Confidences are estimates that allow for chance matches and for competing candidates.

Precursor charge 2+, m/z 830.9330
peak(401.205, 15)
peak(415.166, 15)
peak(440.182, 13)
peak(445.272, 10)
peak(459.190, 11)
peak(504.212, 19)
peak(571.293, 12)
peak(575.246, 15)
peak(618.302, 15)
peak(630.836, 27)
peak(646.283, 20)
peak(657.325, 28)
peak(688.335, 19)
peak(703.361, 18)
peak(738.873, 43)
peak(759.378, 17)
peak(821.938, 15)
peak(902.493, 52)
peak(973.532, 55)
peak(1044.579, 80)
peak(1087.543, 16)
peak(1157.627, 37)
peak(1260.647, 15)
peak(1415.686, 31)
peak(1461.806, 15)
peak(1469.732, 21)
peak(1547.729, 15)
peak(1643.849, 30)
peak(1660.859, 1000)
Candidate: LASECLAAAKEEGAAVK (0.99)
Mods: none | Chemical formula: C70H121N19O25S | Matched intensity: 85% | Protein's organism: Flavobacterium johnsoniae | Precursor neutral mass: 1659.851 Da | Residues whose order the peaks leave open: L1-A2, S3-E4, A9-K10, G13-A15, V16-K17
What each peak is: 401.205 [b4]; 445.272 [y5]; 504.212 [b5]; 630.836 [y13(2+)]; 688.335 [b7]; 703.361 [y7]; 738.873 [y15(2+)]; 759.378 [b8]; 821.938 [prec-H2O(2+)]; 902.493 [y9]; 973.532 [y10]; 1044.579 [y11]; 1087.543 [b11]; 1260.647 [y13]; 1415.686 [b15]; 1660.859 [prec]

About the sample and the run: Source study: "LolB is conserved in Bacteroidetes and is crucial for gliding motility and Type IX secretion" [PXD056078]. Origin (species): Flavobacterium johnsoniae. Digestion enzyme: trypsin. The instrument was timsTOF Pro.